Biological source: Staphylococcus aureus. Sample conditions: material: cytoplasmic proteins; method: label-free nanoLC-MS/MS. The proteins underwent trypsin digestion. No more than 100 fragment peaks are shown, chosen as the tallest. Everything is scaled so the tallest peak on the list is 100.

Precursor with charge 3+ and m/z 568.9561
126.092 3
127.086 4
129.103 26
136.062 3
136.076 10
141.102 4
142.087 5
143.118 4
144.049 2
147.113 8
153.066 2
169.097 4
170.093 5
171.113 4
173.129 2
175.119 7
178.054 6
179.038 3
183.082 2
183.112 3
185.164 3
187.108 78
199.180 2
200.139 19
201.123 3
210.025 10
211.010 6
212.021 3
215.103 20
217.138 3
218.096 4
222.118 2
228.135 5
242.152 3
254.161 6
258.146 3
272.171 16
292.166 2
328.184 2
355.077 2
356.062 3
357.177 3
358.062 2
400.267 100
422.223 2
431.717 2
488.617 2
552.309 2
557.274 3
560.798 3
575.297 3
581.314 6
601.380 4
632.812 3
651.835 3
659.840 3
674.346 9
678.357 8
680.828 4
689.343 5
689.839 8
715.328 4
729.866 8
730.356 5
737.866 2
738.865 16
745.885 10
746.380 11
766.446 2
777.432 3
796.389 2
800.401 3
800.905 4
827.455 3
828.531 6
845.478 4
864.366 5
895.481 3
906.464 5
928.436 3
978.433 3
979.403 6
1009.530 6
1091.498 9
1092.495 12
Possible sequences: {"DVLNNDKEVYDPRK": "99%"}
Formula: C73H117N21O26
Theoretical neutral mass: 1703.8479 Da
Precursor error: -0.8 ppm
Intensity explained: 52%
Protein match: Fructose-bisphosphate aldolase (fba, P67477)
Neutral mass: 1703.846 Da
Order not shown by the fragments: D1-V2, D6-K7, P12-R13
Identified fragments: 147.113 is y1, 400.267 is y3, 258.146 is y4++, 678.357 is y5, 777.432 is y6, 906.464 is y7, 575.297 is y9++, 689.343 is y11++, 745.885 is y12++, 215.103 is b2, 328.184 is b3, 928.436 is b8, 129.103 is y1-H2O, 680.828 is y11-NH3++, 187.108 is a2, 200.139 is internal LN-CO, 228.135 is internal LN, 254.161 is internal PR, 136.076 is imm Y